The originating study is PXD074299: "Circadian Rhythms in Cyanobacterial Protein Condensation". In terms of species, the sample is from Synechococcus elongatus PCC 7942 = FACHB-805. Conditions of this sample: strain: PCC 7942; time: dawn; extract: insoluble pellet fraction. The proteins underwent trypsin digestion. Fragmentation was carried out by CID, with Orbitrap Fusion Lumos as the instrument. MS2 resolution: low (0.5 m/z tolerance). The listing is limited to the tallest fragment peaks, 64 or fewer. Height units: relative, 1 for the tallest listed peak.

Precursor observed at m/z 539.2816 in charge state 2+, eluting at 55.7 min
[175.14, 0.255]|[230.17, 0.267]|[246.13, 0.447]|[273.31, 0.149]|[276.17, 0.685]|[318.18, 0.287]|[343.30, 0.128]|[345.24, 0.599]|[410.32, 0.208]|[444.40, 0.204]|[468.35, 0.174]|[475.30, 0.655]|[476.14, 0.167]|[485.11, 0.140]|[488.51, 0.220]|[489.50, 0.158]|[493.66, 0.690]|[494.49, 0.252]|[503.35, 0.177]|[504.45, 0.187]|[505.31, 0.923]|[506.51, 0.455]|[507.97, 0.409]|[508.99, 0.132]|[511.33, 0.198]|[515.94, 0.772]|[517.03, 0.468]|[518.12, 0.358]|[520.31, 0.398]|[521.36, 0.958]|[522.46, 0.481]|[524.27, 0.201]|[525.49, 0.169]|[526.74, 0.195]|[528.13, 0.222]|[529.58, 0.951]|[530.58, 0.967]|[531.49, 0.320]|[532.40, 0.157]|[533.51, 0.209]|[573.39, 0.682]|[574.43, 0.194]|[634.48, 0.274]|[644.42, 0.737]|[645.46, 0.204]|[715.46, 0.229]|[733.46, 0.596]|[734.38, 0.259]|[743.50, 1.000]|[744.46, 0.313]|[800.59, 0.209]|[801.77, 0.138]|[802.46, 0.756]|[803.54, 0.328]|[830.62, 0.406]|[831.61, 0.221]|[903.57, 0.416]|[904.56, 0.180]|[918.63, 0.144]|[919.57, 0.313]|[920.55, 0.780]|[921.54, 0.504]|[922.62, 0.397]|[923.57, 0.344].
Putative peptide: [TMT6plex]-DVEAVC[Carbamidomethyl]R (confidence 99%)
Calculated monoisotopic mass: 1076.5487 Da | Precursor error: -0.1 ppm | Bond coverage: 6 of 6 | Observed mass: 1076.549 Da
Fragment ions: y1+ at 175.14 | b1+ at 345.24 | b2+ at 444.40 | y4+ at 505.31 | p-H2O++ at 530.58 | b3+ at 573.39 | b3+ 13C at 574.43 | y5+ at 634.48 | b4+ at 644.42 | b4+ 13C at 645.46 | y6-H2O+ or a5+ at 715.46 | y6+ at 733.46 | y6+ 13C at 734.38 | b5+ at 743.50 | b5+ 13C at 744.46 | b6+ at 903.57 | b6+ 13C at 904.56